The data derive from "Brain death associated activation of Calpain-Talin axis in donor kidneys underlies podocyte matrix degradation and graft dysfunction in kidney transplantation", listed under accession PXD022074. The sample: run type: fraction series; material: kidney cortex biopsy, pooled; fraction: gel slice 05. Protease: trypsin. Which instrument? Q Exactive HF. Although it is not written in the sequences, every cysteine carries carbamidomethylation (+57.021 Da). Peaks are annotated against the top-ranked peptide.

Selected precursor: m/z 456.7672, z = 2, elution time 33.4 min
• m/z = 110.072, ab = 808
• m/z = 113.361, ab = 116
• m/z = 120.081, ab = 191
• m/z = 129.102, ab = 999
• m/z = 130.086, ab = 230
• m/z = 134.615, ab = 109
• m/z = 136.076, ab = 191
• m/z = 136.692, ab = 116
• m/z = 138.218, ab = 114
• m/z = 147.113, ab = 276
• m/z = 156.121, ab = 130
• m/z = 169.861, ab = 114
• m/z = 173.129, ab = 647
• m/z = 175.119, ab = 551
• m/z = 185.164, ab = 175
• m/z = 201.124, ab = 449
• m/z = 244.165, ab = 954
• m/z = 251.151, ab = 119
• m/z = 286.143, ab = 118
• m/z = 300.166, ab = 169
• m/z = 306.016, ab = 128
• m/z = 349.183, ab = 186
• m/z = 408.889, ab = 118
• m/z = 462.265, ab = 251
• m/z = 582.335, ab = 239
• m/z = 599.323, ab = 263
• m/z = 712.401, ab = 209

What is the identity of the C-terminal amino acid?
R = arginine.

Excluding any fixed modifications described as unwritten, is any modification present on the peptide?
No modifications to list.

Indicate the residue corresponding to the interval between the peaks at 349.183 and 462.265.
Between the peaks lies a gap of 113.082, matching leucine or isoleucine (L/I), for which the residue mass is 113.084.

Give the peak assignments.
110.072 = Imm-H, 173.129 = a2, 175.119 = y1, 201.124 = b2, 599.323 = y5, 462.265 = y4, 712.401 = y6, 349.183 = y3, 300.166 = y5(2+), 251.151 = internal LH

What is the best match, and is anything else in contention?
1. SLLHLSSR - 99%

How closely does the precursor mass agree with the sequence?
The expected m/z is 456.7667, making the error +1.1 ppm.